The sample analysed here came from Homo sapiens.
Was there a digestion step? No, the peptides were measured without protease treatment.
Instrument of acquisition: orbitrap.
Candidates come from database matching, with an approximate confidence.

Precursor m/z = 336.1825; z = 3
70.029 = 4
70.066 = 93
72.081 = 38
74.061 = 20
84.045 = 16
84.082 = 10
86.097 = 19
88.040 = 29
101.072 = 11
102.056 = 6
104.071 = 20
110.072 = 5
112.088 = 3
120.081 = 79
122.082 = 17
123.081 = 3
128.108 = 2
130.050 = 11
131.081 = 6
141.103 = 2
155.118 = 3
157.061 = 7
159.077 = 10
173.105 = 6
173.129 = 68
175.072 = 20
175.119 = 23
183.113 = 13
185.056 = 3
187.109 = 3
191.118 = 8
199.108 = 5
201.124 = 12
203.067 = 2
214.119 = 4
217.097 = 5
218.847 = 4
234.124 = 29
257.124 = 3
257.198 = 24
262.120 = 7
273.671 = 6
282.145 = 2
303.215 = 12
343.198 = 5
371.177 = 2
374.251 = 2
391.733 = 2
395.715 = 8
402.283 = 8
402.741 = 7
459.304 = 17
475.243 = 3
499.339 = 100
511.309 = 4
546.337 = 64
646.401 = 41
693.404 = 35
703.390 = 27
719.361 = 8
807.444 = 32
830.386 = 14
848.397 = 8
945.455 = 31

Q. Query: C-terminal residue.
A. Arginine, symbol R.

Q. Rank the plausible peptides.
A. DSSAFPVKR, 99%

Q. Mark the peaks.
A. 499.339 y4, 70.066 immonium P, 120.081 immonium F, 646.401 y5, 72.081 immonium V, 88.040 a1, 175.119 y1, 175.072 a2, 303.215 y2, 159.077 internal-SA, 84.082 immonium K-17, 402.283 y3, 402.741 y7^2, 131.081 internal-SA-28, 185.056 b2-18, 112.088 immonium R-17, 203.067 b2
Probable second peptide in the scan: TVNFSGVKR (3+, m/z 336.53): 201.124 b2, 459.304 y4, 546.337 y5, 693.404 y6, 807.444 y7